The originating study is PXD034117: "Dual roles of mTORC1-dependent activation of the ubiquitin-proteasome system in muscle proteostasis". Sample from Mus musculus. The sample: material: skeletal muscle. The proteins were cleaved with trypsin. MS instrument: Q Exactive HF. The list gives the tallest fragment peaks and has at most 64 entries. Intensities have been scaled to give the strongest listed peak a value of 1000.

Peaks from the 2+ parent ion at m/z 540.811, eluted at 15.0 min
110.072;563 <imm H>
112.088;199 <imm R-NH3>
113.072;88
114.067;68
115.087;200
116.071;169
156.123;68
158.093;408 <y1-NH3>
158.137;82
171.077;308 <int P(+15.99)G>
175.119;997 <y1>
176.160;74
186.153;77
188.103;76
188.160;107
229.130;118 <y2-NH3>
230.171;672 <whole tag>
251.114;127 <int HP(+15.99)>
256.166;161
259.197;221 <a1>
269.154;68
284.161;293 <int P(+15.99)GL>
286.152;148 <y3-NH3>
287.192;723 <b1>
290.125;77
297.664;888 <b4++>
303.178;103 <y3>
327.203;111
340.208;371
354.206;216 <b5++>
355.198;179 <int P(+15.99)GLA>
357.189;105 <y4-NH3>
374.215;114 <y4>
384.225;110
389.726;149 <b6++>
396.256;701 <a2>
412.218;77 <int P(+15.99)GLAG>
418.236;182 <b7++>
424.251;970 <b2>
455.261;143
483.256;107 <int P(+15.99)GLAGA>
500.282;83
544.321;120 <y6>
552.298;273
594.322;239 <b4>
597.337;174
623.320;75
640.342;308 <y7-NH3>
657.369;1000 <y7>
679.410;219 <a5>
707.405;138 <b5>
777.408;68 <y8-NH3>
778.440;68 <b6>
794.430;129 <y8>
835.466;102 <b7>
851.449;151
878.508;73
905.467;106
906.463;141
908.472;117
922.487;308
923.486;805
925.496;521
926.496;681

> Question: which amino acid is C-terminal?
Arginine (R).

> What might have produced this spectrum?
(+229.16)-GHP(+15.99)GLAGAR, 0.90

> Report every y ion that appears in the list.
y1, y3, y4, y6, y7 and y8.

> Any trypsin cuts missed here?
No site was missed.

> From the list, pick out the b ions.
b1, b2, b4, b5, b6 and b7.

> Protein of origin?
Collagen alpha-2(I) chain (Col1a2, Q01149), residues 517 to 525.